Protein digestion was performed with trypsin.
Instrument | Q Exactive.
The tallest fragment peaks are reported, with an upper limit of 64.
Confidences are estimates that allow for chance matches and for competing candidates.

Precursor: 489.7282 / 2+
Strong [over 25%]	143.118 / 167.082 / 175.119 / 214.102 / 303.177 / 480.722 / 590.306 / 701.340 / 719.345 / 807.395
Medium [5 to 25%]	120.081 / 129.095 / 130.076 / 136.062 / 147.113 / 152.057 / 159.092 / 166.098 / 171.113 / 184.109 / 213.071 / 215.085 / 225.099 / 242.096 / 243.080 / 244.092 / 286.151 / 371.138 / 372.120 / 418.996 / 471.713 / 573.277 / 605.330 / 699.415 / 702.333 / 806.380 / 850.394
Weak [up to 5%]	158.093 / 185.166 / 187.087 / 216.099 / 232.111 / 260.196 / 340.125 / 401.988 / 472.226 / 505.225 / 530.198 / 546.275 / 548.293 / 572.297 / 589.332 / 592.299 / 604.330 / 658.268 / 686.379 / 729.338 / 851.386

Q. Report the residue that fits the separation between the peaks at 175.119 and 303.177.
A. Peak-to-peak difference 128.058; matches glutamine (Q), residue mass 128.059.

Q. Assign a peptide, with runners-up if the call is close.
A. {"QMETWQR": "99%"}

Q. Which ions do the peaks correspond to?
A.
175.12: y(1) +R
303.18: y(2) +Q
590.31: y(4) +TW
719.35: y(5) +E
850.39: y(6) +M
158.09: y(1)-NH3
286.15: y(2)-NH3
472.23: y(3)-NH3
572.30: y(4)-H2O
573.28: y(4)-NH3
701.34: y(5)-H2O
242.10: b(2)-H2O
243.08: b(2)-NH3
371.14: b(3)-H2O
372.12: b(3)-NH3
658.27: b(5)-H2O
232.11: a(2)
480.72: parent-H2O 2+
159.09: imm. W

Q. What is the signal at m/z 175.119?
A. What appears at m/z 175.119 is y(1), namely the last residue (R), charge 1+.

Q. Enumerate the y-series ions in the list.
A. y1, y2, y4, y5 and y6.